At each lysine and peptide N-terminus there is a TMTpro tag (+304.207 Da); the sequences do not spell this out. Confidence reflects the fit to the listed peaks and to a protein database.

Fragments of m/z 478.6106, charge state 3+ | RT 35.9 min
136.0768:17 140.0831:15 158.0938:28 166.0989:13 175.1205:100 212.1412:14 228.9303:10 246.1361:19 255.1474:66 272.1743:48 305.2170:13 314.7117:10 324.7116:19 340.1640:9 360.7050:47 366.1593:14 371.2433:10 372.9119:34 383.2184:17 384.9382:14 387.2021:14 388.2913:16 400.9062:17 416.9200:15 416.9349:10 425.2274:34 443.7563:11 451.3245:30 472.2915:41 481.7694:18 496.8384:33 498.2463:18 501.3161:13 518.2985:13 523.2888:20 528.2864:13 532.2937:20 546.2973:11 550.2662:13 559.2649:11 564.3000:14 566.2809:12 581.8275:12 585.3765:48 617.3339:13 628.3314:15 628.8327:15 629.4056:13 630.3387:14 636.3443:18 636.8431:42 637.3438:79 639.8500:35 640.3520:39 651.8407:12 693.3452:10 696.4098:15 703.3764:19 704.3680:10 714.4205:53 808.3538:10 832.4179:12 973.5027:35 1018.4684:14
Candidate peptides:
1. RGSDELTVPR, probability 99%
Chemical formula: C54[13C]7H105N17[15N]2O20
Precursor mass error: +9.8 ppm
Share of listed intensity explained: 45%
Protein match: SRC kinase signaling inhibitor 1 (Srcin1, Q9QWI6)
Position in protein: 1052-1061
Annotated peaks:
136.0768 17 ?
140.0831 15 ?
158.0938 28 y1-NH3
166.0989 13 ?
175.1205 100 y1
212.1412 14 ?
228.9303 10 ?
246.1361 19 ?
255.1474 66 y2-NH3
272.1743 48 y2
305.2170 13 tag ion
314.7117 10 ?
324.7116 19 ?
340.1640 9 ?
360.7050 47 b4^2+
366.1593 14 ?
371.2433 10 y3
372.9119 34 ?
383.2184 17 ?
384.9382 14 ?
387.2021 14 ?
388.2913 16 ?
400.9062 17 ?
416.9200 15 ?
416.9349 10 ?
425.2274 34 b5^2+
443.7563 11 ?
451.3245 30 ?
472.2915 41 y4
481.7694 18 b6^2+
496.8384 33 ?
498.2463 18 ?
501.3161 13 b2-NH3
518.2985 13 ?
523.2888 20 b7-H2O^2+
528.2864 13 ?
532.2937 20 b7^2+
546.2973 11 ?
550.2662 13 ?
559.2649 11 ?
564.3000 14 ?
566.2809 12 ?
581.8275 12 b8^2+
585.3765 48 y5
617.3339 13 ?
628.3314 15 ?
628.8327 15 ?
629.4056 13 ?
630.3387 14 ?
636.3443 18 ?
636.8431 42 ?
637.3438 79 ?
639.8500 35 ?
640.3520 39 ?
651.8407 12 ?
693.3452 10 ?
696.4098 15 y6-H2O
703.3764 19 b4-NH3
704.3680 10 ?
714.4205 53 y6
808.3538 10 ?
832.4179 12 b5-NH3
973.5027 35 y9
1018.4684 14 ?

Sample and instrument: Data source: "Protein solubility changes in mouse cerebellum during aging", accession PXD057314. Species: Mus musculus. The study examines how protein solubility in mouse cerebellum changes with age, profiling soluble and insoluble (insolubilome) tissue fractions. Samples were pooled in one 18-plex TMT set, and each run is one basic pH reverse phase fraction of that pooled mix. The sample: run type: fraction series; material: cerebellum; fraction: 42. Proteins were subjected to digestion with trypsin. The spectra come from Orbitrap Exploris 480, and fragmentation was by HCD.